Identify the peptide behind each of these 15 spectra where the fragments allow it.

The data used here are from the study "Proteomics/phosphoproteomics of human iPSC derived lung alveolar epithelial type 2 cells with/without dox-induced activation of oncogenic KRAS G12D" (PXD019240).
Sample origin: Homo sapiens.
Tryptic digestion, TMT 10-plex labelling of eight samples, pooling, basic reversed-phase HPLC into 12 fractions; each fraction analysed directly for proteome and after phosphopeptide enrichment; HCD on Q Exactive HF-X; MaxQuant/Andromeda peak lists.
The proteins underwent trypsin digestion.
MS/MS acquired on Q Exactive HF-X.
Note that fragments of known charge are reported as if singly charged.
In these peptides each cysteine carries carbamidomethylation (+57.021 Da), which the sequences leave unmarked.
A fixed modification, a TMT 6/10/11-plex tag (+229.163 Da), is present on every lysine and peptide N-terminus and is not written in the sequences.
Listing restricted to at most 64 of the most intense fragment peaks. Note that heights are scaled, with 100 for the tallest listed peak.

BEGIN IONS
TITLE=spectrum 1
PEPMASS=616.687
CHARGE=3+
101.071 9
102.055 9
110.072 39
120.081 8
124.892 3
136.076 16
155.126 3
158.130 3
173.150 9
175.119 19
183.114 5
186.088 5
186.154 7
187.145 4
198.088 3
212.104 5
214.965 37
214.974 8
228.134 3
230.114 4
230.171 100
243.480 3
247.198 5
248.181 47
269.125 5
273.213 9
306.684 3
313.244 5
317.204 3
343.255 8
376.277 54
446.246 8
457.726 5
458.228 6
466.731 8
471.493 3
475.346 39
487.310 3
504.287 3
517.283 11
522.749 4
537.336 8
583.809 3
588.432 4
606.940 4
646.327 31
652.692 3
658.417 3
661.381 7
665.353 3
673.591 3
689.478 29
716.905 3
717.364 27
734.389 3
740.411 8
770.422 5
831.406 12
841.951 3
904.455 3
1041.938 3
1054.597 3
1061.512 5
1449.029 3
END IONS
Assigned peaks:
m/z 376.277: y1
m/z 475.346: y2
m/z 588.432: y3
m/z 689.478: y4
m/z 317.204: b1
m/z 446.246: b2
m/z 517.283: b3
m/z 646.327: b4
m/z 717.364: b5
m/z 831.406: b6
m/z 101.071: imm Q
m/z 102.055: imm E
m/z 230.171: tag ion
First choice: SEAEANTQVTLVK
Posterior probability: 0.99
Alternative assignments: none found
Share of listed intensity explained: 47%
Bonds covered: 10 of 12
From protein: OTU domain-containing protein 3 (OTUD3, Q5T2D3)
Residues the ladder does not order: T7-V9

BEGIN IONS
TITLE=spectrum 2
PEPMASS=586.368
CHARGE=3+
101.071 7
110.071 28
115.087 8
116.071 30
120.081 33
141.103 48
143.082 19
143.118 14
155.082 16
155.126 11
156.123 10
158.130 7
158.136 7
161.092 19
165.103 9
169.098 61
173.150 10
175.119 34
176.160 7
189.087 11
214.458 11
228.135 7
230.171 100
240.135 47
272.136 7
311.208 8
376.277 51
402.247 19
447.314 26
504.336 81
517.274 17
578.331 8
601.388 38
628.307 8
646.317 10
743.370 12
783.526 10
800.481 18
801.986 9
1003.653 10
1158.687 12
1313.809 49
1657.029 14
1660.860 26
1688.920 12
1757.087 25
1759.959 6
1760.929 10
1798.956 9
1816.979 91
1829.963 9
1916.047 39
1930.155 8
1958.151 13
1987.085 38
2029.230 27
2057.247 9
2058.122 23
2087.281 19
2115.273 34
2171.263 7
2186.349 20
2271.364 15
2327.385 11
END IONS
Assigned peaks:
m/z 376.277: y1
m/z 578.331: b6^2
m/z 783.526: a3
m/z 1757.087: precursor
m/z 101.071: imm Q
m/z 110.071: imm H
m/z 230.171: tag ion
First choice: KSHSQELLK
Posterior probability: 0.90
Alternative assignments: none found
Share of listed intensity explained: 16%
Bonds covered: 2 of 8
From protein: Zinc finger protein PLAGL2 (PLAGL2, Q9UPG8)
Residues the ladder does not order: K1-E6

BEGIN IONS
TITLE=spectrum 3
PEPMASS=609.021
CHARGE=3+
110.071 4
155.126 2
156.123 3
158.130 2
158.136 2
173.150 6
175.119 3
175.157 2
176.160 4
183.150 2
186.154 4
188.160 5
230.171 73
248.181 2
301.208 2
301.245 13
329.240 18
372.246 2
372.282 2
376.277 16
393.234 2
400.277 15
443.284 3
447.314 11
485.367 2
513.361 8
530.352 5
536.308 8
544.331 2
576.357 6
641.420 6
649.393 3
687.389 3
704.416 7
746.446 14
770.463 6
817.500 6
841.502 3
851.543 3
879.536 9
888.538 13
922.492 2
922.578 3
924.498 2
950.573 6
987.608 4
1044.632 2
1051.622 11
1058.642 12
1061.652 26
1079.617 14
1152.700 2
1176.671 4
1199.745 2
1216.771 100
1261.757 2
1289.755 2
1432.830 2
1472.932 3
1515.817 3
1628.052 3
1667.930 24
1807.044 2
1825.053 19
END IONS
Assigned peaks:
m/z 376.277: y1
m/z 536.308: y2
m/z 649.393: y3
m/z 746.446: y4
m/z 1432.830: y8
m/z 393.234: b1
m/z 879.536: b3
m/z 950.573: b4
m/z 1079.617: b5
m/z 1176.671: b6
m/z 1289.755: b7
m/z 851.543: a3
m/z 922.578: a4
m/z 1051.622: a5
m/z 1261.757: a7
m/z 1825.053: precursor
m/z 230.171: tag ion
First choice: YKEAEPLCK
Posterior probability: 0.90
Alternative assignments: none found
Share of listed intensity explained: 35%
Bonds covered: 7 of 8
Residues the ladder does not order: K2-E3

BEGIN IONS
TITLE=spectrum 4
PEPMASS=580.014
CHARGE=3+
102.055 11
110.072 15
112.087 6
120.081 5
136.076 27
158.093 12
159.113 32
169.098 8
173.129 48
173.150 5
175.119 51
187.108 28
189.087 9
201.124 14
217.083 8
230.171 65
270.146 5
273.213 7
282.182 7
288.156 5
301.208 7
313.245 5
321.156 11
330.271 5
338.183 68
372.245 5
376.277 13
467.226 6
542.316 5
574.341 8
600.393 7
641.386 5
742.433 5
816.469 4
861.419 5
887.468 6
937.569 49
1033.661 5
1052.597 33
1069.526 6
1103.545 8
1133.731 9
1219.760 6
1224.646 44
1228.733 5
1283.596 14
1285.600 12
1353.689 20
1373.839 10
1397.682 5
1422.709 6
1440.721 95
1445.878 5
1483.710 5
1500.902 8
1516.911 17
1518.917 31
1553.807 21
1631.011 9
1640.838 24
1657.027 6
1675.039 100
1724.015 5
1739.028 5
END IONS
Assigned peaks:
m/z 175.119: y1
m/z 1033.661: y7
m/z 1219.760: y9
m/z 301.208: b1
m/z 372.245: b2
m/z 158.093: y1-17
m/z 1373.839: y11-64
m/z 542.316: b4-64
m/z 641.386: b5-64
m/z 742.433: b6-64
m/z 273.213: a1
m/z 574.341: precursor-17^3
m/z 112.087: imm R-17
m/z 230.171: tag ion
First choice: AAM(+15.99)SVTLTSVKR
Posterior probability: 0.90
Alternative assignments: none found
Share of listed intensity explained: 18%
Bonds covered: 5 of 11
From protein: Isoform 11 of Sorbin and SH3 domain-containing protein 2 (SORBS2, O94875-11)
Residues the ladder does not order: S4-V5, T6-K11

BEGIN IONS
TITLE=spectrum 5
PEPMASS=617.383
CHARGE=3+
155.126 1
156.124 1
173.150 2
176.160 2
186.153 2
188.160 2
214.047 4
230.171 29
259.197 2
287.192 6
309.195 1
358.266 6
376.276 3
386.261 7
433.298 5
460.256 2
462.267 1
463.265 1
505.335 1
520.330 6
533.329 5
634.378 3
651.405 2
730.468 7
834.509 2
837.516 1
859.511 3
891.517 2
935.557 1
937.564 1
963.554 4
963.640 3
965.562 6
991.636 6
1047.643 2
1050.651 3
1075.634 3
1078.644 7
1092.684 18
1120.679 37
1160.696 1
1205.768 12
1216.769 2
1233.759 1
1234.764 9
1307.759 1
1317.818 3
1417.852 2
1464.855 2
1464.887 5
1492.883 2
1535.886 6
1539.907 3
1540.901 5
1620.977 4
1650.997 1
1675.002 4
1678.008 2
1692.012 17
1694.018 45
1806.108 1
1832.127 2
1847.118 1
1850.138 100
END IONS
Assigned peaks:
m/z 376.276: y1
m/z 433.298: y2
m/z 520.330: y3
m/z 309.195: y4^2
m/z 730.468: y5
m/z 859.511: y6
m/z 1216.769: y7
m/z 1317.818: y8
m/z 1464.887: y9
m/z 287.192: b1
m/z 386.261: b2
m/z 533.329: b3
m/z 634.378: b4
m/z 991.636: b5
m/z 1120.679: b6
m/z 1233.759: b7
m/z 1417.852: b9
m/z 259.197: a1
m/z 358.266: a2
m/z 505.335: a3
m/z 963.640: a5
m/z 1092.684: a6
m/z 1205.768: a7
m/z 1850.138: precursor
m/z 230.171: tag ion
First choice: GVFTKELPSGK
Posterior probability: 0.99
Alternative assignments: none found
Share of listed intensity explained: 63%
Bonds covered: 10 of 10
From protein: Peroxiredoxin-6 (PRDX6, P30041)
Residues the ladder does not order: none

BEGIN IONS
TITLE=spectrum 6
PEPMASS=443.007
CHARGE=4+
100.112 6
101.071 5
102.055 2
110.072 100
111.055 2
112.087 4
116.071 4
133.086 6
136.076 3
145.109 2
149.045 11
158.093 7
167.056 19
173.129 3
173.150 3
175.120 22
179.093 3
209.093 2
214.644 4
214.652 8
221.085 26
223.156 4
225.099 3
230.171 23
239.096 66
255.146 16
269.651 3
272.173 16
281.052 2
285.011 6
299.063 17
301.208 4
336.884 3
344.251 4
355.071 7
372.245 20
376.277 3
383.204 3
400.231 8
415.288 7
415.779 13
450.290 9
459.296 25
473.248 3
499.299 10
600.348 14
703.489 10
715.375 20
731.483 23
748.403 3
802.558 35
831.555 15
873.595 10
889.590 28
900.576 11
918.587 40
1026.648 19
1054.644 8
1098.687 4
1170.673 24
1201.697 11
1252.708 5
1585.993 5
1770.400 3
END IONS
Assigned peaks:
m/z 175.120: y1
m/z 272.173: y2
m/z 400.231: y3
m/z 499.299: y4
m/z 600.348: y5
m/z 715.375: y6
m/z 731.483: b3
m/z 415.779: b4^2
m/z 459.296: b5^2
m/z 1054.644: b6
m/z 158.093: y1-17
m/z 255.146: y2-17
m/z 383.204: y3-17
m/z 450.290: b5-18^2
m/z 1252.708: b8-18
m/z 703.489: a3
m/z 1026.648: a6
m/z 101.071: imm Q
m/z 110.072: imm H
m/z 112.087: imm R-17
m/z 230.171: tag ion
First choice: KGSVSHDTVQPR
Posterior probability: 0.99
Alternative assignments: none found
Share of listed intensity explained: 45%
Bonds covered: 9 of 11
From protein: RalBP1-associated Eps domain-containing protein 1 (REPS1, Q96D71)
Residues the ladder does not order: K1-S3

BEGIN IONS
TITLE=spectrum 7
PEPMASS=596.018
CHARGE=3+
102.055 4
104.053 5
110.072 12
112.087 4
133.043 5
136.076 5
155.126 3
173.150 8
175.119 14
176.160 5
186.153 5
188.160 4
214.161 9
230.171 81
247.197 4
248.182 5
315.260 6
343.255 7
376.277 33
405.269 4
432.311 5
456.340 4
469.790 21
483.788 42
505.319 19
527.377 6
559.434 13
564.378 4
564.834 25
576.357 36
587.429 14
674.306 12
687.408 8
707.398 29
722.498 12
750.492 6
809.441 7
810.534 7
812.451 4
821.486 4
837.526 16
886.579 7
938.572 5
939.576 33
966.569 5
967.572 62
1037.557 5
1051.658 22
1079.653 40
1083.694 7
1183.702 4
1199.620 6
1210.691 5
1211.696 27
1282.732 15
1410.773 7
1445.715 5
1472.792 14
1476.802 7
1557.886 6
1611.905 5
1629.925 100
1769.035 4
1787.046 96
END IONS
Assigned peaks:
m/z 376.277: y1
m/z 505.319: y2
m/z 576.357: y3
m/z 707.398: y4
m/z 1199.620: y8
m/z 587.429: b1
m/z 750.492: b2
m/z 837.526: b3
m/z 966.569: b4
m/z 483.788: b4^2
m/z 1079.653: b5
m/z 1210.691: b6
m/z 1410.773: b8
m/z 559.434: a1
m/z 722.498: a2
m/z 938.572: a4
m/z 1051.658: a5
m/z 102.055: imm E
m/z 104.053: imm M
m/z 136.076: imm Y
m/z 230.171: tag ion
First choice: KYSEIMAEK
Posterior probability: 0.99
Alternative assignments: none found
Share of listed intensity explained: 40%
Bonds covered: 8 of 8
From protein: Deoxynucleotidyltransferase terminal-interacting protein 2 (DNTTIP2, Q5QJE6)
Residues the ladder does not order: none

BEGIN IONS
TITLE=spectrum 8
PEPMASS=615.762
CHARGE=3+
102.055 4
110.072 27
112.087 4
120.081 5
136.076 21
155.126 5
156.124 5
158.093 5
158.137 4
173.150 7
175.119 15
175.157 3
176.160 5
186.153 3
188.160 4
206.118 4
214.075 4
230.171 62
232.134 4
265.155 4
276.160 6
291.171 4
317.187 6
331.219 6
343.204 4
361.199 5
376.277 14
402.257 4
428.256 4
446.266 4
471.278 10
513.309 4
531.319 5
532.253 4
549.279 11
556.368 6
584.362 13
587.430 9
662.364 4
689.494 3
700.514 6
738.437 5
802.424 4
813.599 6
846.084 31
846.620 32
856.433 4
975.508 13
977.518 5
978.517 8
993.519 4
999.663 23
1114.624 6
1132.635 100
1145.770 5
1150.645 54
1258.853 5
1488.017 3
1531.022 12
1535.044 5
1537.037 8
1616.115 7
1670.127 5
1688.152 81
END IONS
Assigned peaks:
m/z 376.277: y1
m/z 846.620: y3
m/z 1145.770: y6
m/z 1258.853: y7
m/z 587.430: b1
m/z 700.514: b2
m/z 813.599: b3
m/z 999.663: b5
m/z 230.171: tag ion
First choice: KIIADIKK
Posterior probability: 0.75
Alternative assignments: KLLADLKK 0.15

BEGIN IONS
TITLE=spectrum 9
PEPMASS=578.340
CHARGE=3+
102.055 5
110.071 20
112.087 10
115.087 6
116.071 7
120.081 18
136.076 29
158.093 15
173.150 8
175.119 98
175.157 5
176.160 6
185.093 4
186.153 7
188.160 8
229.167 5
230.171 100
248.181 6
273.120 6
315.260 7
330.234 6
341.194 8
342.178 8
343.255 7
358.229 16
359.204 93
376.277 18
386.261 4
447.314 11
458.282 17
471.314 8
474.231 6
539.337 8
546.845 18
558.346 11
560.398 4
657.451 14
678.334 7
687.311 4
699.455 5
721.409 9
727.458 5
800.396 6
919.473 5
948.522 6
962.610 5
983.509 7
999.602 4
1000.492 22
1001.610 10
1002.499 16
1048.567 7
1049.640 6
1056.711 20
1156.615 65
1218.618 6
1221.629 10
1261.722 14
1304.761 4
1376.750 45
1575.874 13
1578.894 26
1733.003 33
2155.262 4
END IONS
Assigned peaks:
m/z 376.277: y1
m/z 447.314: y2
m/z 560.398: y3
m/z 657.451: y4
m/z 678.334: b4
m/z 1733.003: precursor
m/z 102.055: imm E
m/z 112.087: imm R-17
m/z 230.171: tag ion
First choice: METSLREPLAK
Posterior probability: 0.90
Alternative assignments: none found
Share of listed intensity explained: 20%
Bonds covered: 5 of 10
From protein: Serine/threonine-protein phosphatase 2A regulatory subunit B'' subunit alpha (PPP2R3A, Q06190)
Residues the ladder does not order: M1-S4, L5-E7

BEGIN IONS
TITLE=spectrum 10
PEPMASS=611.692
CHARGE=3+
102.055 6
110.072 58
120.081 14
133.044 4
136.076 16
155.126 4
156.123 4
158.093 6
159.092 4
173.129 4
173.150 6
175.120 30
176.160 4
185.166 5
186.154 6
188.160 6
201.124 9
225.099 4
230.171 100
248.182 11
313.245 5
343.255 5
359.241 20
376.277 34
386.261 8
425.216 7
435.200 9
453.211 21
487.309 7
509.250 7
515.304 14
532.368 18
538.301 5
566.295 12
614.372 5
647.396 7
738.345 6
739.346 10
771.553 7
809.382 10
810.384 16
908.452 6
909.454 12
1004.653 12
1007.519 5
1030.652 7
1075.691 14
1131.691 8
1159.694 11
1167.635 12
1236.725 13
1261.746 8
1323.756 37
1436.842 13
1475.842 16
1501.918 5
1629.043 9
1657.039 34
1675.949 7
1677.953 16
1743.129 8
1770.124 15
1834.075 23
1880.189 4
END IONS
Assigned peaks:
m/z 175.120: y1
m/z 359.241: y3
m/z 343.255: b1
m/z 771.553: b3
m/z 1030.652: b5
m/z 1159.694: b6
m/z 158.093: y1-17
m/z 102.055: imm E
m/z 230.171: tag ion
First choice: IKAMQETVDALR
Posterior probability: 0.90
Alternative assignments: none found
Share of listed intensity explained: 23%
Bonds covered: 6 of 11
From protein: Kinesin-like protein KIF21A (KIF21A, Q7Z4S6)
Residues the ladder does not order: K2-A3, M4-Q5, T7-D9, A10-L11

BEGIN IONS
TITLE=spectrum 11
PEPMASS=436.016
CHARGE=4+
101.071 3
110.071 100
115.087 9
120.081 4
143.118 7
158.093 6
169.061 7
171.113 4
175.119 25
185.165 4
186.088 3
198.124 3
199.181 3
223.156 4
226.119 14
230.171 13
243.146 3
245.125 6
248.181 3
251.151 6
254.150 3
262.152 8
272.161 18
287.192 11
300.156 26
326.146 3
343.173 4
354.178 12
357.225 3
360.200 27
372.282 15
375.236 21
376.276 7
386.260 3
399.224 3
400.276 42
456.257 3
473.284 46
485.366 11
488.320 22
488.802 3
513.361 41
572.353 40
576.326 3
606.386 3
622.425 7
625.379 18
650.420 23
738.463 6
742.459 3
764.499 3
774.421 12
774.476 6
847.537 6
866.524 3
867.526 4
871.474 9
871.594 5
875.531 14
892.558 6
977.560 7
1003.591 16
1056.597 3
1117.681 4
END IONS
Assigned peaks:
m/z 175.119: y1
m/z 262.152: y2
m/z 375.236: y3
m/z 488.320: y4
m/z 625.379: y5
m/z 738.463: y6
m/z 866.524: y7
m/z 287.192: b1
m/z 400.276: b2
m/z 513.361: b3
m/z 650.420: b4
m/z 875.531: b6
m/z 1003.591: b7
m/z 158.093: y1-17
m/z 245.125: y2-17
m/z 357.225: y3-18
m/z 977.560: y8-17
m/z 372.282: a2
m/z 485.366: a3
m/z 622.425: a4
m/z 847.537: a6
m/z 198.124: internal-PQ-28
m/z 223.156: internal-LH-28
m/z 226.119: internal-PQ
m/z 251.151: internal-LH
m/z 354.178: internal-PQQ
m/z 101.071: imm Q
m/z 110.071: imm H
m/z 230.171: tag ion
First choice: GLLHPQQLHLLSR
Posterior probability: 0.99
Alternative assignments: none found
Share of listed intensity explained: 61%
Bonds covered: 11 of 12
From protein: Zinc finger CCCH domain-containing protein 14 (ZC3H14, Q6PJT7)
Residues the ladder does not order: P5-Q6

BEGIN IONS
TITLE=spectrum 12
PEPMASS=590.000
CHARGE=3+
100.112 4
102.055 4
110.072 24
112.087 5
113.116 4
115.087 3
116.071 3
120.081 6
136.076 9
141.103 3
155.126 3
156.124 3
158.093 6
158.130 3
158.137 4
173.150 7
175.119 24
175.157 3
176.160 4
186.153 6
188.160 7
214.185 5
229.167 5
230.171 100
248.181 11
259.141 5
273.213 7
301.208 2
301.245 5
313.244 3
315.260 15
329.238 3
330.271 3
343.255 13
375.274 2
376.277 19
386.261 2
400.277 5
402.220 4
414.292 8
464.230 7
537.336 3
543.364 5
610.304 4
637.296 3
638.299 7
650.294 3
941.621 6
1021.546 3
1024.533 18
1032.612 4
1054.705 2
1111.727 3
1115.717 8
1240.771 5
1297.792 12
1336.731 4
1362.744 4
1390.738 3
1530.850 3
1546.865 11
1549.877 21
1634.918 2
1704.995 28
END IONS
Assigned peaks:
m/z 175.119: y1
m/z 464.230: y4
m/z 650.294: y6
m/z 343.255: b1
m/z 158.093: y1-17
m/z 259.141: y2-17
m/z 941.621: b5-64
m/z 1054.705: b6-64
m/z 1111.727: b7-64
m/z 1240.771: b8-64
m/z 1297.792: b9-64
m/z 315.260: a1
m/z 102.055: imm E
m/z 112.087: imm R-17
m/z 230.171: tag ion
First choice: LM(+15.99)KSAIGEGMTR
Posterior probability: 0.90
Alternative assignments: none found
Share of listed intensity explained: 41%
Bonds covered: 4 of 11
Residues the ladder does not order: M2-I6, G7-E8, G9-T11

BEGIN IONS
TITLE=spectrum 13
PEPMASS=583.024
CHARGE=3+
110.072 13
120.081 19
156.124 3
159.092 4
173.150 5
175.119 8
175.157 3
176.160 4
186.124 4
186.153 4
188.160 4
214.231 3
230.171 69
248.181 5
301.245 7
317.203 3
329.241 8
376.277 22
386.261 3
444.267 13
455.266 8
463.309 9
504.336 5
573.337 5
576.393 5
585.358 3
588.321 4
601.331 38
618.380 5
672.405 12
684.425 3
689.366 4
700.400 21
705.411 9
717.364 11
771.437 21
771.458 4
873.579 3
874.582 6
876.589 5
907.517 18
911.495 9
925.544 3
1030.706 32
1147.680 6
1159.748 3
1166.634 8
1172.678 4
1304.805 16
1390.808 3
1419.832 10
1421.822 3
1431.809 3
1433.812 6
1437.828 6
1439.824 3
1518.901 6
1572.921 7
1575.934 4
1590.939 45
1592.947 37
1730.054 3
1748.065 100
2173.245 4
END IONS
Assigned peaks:
m/z 376.277: y1
m/z 463.309: y2
m/z 576.393: y3
m/z 1030.706: y5
m/z 1159.748: y6
m/z 329.241: b1
m/z 444.267: b2
m/z 588.321: b4
m/z 717.364: b5
m/z 301.245: a1
m/z 689.366: a5
m/z 230.171: tag ion
First choice: VDGSEPKLSK
Posterior probability: 0.99
Alternative assignments: none found
Share of listed intensity explained: 26%
Bonds covered: 7 of 9
From protein: Lysine--tRNA ligase (KARS1, Q15046)
Residues the ladder does not order: G3-S4, P6-K7

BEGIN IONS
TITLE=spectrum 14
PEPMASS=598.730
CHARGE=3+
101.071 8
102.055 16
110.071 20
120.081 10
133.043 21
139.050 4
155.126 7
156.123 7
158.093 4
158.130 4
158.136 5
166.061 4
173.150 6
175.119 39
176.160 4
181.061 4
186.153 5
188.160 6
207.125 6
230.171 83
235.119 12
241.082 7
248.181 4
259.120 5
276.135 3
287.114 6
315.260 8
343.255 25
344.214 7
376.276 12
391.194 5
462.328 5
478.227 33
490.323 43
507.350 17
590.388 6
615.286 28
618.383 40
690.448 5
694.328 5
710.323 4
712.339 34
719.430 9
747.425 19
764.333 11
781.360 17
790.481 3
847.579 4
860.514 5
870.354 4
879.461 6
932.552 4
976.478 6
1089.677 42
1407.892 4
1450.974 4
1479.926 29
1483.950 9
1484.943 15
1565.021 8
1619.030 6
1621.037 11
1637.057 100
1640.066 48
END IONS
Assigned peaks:
m/z 376.276: y1
m/z 847.579: y3
m/z 1450.974: y6
m/z 344.214: b1
m/z 120.081: imm F
m/z 230.171: tag ion
First choice: NFKVNKK
Posterior probability: 0.85
Alternative assignments: none found
Share of listed intensity explained: 13%
Bonds covered: 3 of 6
From protein: Probable ATP-dependent RNA helicase DDX10 (DDX10, Q13206)
Residues the ladder does not order: F2-V4, N5-K6

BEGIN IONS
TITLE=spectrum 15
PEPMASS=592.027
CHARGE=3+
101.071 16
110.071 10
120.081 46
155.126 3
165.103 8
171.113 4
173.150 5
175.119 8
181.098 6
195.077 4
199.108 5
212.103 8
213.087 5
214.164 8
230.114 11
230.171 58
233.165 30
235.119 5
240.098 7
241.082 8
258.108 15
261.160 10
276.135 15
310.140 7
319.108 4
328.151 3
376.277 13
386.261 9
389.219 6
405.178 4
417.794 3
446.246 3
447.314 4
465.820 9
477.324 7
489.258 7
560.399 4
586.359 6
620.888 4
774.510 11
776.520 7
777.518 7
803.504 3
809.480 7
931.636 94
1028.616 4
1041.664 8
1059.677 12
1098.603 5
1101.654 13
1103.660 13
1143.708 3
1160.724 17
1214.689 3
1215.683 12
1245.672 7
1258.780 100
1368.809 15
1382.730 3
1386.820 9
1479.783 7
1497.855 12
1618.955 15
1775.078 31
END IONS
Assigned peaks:
m/z 376.277: y1
m/z 447.314: y2
m/z 560.399: y3
m/z 446.246: b2
m/z 803.504: b3
m/z 1028.616: b6
m/z 1214.689: b8
m/z 586.359: precursor-17^3
m/z 230.171: tag ion
First choice: SEKPAGADLAK
Posterior probability: 0.90
Alternative assignments: none found
Share of listed intensity explained: 12%
Bonds covered: 6 of 10
From protein: Elongin-A (ELOA, Q14241)
Residues the ladder does not order: S1-E2, P4-G6, A7-D8